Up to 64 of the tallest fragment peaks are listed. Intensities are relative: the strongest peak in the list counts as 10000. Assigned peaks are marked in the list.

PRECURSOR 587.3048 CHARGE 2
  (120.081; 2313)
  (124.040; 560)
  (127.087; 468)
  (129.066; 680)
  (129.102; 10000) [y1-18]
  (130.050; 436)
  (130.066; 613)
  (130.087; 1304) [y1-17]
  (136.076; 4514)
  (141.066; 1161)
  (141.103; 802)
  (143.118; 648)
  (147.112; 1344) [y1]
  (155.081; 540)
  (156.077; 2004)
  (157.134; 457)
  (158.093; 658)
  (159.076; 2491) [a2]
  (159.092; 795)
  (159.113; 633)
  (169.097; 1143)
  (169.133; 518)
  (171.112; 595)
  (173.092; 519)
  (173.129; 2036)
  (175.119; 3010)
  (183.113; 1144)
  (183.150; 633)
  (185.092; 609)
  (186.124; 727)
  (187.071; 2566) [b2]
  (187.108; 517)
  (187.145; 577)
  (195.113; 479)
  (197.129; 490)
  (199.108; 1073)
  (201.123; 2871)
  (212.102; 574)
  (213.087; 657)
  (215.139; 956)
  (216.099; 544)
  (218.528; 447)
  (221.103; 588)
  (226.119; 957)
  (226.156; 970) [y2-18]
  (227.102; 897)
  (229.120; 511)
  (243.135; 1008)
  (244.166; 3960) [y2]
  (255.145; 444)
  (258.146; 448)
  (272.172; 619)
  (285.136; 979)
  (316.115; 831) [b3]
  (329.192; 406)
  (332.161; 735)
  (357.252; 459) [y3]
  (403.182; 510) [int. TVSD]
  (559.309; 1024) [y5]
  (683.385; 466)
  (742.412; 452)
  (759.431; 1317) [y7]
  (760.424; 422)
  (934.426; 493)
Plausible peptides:
1. GEEVTVSDLPK, probability 0.99
Molecular formula: C50H84N12O20 | Calculated monoisotopic mass: 1172.5925 Da | Mass error: +2.2 ppm | Matched intensity: 36% | Backbone bonds with an ion: 7 of 10 | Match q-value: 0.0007 | Residues the ladder does not order: G1-E2, T5-V6, S7-D8

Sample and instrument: Trypsin shaving of the conidial surface of four Aspergillus species (A. fumigatus, A. fischeri, A. oerlinghausenensis, A. lentulus) in resting and swollen (4 h germinated) conidia. The aim is to find surface proteins unique to A. fumigatus. Three biological replicates per species. Conditions of this sample: material: conidial surface peptides (trypsin shaving); medium: potato dextrose agar. Protease for the digest: trypsin. The peptides were measured on Q Exactive HF.